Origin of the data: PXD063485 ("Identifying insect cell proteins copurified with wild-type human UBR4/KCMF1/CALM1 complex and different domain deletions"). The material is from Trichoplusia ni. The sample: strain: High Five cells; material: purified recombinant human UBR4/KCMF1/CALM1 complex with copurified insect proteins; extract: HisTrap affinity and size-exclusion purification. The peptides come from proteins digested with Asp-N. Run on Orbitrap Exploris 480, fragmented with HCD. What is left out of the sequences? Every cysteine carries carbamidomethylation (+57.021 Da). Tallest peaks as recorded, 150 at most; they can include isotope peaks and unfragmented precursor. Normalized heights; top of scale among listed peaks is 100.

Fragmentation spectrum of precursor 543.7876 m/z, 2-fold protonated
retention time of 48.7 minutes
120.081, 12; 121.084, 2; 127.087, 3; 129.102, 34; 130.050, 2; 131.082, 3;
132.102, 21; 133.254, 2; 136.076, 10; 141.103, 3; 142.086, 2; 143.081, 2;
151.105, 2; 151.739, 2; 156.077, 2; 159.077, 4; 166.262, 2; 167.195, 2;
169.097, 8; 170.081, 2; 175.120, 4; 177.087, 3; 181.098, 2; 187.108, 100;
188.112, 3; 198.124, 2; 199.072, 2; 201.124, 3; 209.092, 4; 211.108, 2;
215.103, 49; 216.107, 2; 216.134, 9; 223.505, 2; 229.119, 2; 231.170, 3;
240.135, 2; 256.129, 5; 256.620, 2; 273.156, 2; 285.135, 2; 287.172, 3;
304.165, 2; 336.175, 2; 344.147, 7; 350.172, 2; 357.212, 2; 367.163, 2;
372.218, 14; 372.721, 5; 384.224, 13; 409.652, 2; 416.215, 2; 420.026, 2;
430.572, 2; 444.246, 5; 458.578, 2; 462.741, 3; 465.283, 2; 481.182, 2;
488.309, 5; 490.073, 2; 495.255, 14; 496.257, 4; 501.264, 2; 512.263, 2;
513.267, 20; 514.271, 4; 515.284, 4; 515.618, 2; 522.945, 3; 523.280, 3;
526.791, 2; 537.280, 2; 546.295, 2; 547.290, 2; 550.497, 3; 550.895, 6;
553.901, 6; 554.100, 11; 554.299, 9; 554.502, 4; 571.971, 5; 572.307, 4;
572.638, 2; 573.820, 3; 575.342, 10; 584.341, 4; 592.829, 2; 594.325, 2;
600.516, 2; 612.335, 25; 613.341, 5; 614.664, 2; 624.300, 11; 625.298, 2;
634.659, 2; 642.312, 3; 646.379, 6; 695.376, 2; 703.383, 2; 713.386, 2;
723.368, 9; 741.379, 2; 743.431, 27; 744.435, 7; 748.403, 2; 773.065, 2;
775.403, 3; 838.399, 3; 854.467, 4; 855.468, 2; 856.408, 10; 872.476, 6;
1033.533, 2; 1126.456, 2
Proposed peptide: DVEPASKEVI
Match probability: 99%
Modified residues: none
Chemical formula: C47H79N11O18
Share of listed intensity explained: 59%
Bonds covered: 7 of 9
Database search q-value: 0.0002
Source protein: Protein PRRC2C-like (LOC113493000, A0A7E5VE28)
Location: 804-813
Species: Trichoplusia ni
Precursor neutral mass: 1085.561 Da
Order not shown by the fragments: D1-V2, K7-E8
Fragment matches:
- y(1)+, 132.102
- y(2)+, 231.170
- y(4)+, 488.309
- y(5)+, 575.342
- y(6)+, 646.379
- y(7)+, 743.431
- y(7)++, 372.218
- y(8)+, 872.476
- b(2)+, 215.103
- b(3)+, 344.147
- b(8)+, 856.408
- y(8)-H2O+, 854.467
- b(8)-H2O+, 838.399
- a(2)+, 187.108
- int. AS-CO, 131.082
- int. PA-CO, 141.103
- int. AS, 159.077
- int. PA, 169.097
- int. SK-H2O, 198.124
- int. VE-CO, 201.124
- int. VE-H2O, 211.108
- int. SK, 216.134
- int. VE, 229.119
- int. PAS, 256.129
- int. ASK, 287.172
- int. KEV, 357.212
- int. PASK, 384.224
- int. ASKE, 416.215
- int. SKEV, 444.246
- int. PASKE, 513.267
- int. PASKEV, 612.335
- a(2)+ iso1, 188.112
- b(2)+ iso1, 216.107
- y(7)++ iso1, 372.721
- int. PASKE iso1, 514.271
- int. PASKEV iso1, 613.341
- y(7)+ iso1, 744.435
- y(8)-H2O+ iso1, 855.468